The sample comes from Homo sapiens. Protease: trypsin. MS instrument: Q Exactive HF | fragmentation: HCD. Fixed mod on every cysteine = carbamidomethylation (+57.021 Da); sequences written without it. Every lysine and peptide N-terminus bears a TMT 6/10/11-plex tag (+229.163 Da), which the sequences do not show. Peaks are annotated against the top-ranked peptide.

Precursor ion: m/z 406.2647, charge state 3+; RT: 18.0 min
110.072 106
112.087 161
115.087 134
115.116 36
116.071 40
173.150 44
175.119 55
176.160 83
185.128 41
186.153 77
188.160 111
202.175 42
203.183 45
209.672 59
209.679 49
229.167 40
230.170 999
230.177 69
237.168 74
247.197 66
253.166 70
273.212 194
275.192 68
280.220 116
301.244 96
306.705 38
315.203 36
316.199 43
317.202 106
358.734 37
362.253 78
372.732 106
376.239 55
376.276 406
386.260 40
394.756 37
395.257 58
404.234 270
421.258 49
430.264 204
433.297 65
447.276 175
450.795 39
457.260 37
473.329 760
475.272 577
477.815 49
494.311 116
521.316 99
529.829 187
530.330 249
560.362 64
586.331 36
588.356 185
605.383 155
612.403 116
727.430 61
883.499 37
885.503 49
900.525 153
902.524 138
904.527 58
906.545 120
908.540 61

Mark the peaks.
y1 +K	376.276
y2 +P	473.329
y2++	237.168
y6++	450.795
b1 +S	317.202
b2 +S	404.234
b3 +A	475.272
b4 +L	588.356
b5++ +R	372.732
b6++ +P	421.258
y3-NH3	612.403
y3-NH3++	306.705
b3-H2O	457.260
b5-NH3	727.430
a2	376.239
a3	447.276
a4	560.362
imm. R-NH3	112.087
whole tag	230.170

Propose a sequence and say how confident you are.
SSALRPK
Probability: 99%

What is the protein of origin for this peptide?
Nucleosome-remodeling factor subunit BPTF (BPTF, Q12830), residues 1990 to 1996.

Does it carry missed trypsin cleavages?
The peptide contains none.

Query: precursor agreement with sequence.
Calculated m/z 406.2641 implies an error of +1.5 ppm.

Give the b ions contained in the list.
b1, b2, b3, b4, b5 and b6.